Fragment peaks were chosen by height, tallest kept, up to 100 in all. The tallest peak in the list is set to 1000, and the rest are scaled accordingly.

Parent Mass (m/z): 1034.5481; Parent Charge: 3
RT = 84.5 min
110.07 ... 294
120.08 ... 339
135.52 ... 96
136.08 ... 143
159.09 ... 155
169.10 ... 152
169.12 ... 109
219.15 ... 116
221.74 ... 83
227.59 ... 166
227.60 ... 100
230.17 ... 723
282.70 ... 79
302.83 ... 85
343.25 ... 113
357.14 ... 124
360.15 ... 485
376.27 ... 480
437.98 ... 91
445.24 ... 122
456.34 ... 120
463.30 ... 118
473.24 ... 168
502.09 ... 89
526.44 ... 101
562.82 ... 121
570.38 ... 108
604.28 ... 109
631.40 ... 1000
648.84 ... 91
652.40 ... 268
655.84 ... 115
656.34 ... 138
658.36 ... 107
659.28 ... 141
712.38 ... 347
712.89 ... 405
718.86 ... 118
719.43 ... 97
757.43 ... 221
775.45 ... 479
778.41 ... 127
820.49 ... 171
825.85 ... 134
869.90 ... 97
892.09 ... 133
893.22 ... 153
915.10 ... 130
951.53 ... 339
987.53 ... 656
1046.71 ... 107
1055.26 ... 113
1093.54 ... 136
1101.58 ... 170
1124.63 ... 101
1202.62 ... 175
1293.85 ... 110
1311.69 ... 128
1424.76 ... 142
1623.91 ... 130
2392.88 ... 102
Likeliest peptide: FFK(tmt)PAMPFDLMVFVTNPDGSPASK(tmt), probability 0.99
Modifications: a TMT 6/10/11-plex tag on K3 and a TMT 6/10/11-plex tag on K24
Formula: C140[13C]8H223N29[15N]2O37S2
Calculated mass: 3100.6172 Da
Bond coverage: 11 of 23
Organism: Mus musculus
Order not shown by the fragments: F1-K3, P4-A5, P7-D9, M11-V14, T15-N16, P17-D18, G19-S20, P21-A22
Interpreted peaks:
ion	m/z
F immonium	120.08
int PA	169.10
whole tag	230.17
int PDGS	357.14
int PFD	360.15
y1	376.27
y2	463.30
int PFDL	473.24
int PFDLM	604.28
y4	631.40
b3	652.40
b9++	655.84
b9++ M+1	656.34
int PAMPFD	659.28
b10++	712.38
b10++ M+1	712.89
y6	775.45
b5	820.49
b6	951.53
y8	987.53
y10	1202.62

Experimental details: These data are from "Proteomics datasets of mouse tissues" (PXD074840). Organism(s): Mus musculus. Recorded for this sample: strain: C57BL/6N; sex: male and female mixed in TMT set. Digest: trypsin. Tandem mass spectra were obtained on Orbitrap Exploris 240 by means of HCD fragmentation.